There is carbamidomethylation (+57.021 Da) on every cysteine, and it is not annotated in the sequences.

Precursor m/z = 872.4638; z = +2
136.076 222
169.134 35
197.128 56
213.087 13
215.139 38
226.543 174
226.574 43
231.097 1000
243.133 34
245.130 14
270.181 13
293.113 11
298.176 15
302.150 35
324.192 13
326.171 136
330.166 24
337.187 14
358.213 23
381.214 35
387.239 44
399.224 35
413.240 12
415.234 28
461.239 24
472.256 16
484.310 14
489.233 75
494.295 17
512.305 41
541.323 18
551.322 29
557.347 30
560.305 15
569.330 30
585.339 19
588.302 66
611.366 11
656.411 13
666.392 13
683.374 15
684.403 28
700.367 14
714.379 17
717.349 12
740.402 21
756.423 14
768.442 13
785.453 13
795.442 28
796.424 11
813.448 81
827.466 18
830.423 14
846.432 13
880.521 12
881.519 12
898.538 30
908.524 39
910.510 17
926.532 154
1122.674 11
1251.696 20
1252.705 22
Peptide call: EIVGLGPFIPVEYVPD 0.50; ELVGLGPFIPVEYVPD 0.50
Observed mass: 1742.913 Da
Explained peaks (first sequence): 231.097 y2+, 330.166 y3+, 243.133 b2+, 399.224 b4+, 512.305 b5+, 569.330 b6+, 813.448 b8+, 926.532 b9+, 1251.696 b12+, 213.087 y2-H2O+, 324.192 b3-H2O+, 381.214 b4-H2O+, 494.295 b5-H2O+, 551.322 b6-H2O+, 795.442 b8-H2O+, 908.524 b9-H2O+, 215.139 a2+, 484.310 a5+, 785.453 a8+, 898.538 a9+, 169.134 internal-PV-CO, 197.128 internal-PV, 245.130 internal-PF, 270.181 internal-IVG, 293.113 internal-EY, 302.150 internal-GPF, 326.171 internal-PVE, 358.213 internal-PFI, 415.234 internal-LGPF, 489.233 internal-PVEY, 588.302 internal-PVEYV, 683.374 internal-PFIPVE, 136.076 imm. Y, 1252.705 b12+ isotope

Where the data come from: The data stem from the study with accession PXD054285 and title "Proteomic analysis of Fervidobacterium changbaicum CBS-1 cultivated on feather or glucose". Origin (species): Fervidobacterium changbaicum. Sample conditions: strain: CBS-1; genome: CP026721. Proteins were digested with trypsin. Data acquired on Orbitrap Exploris 480.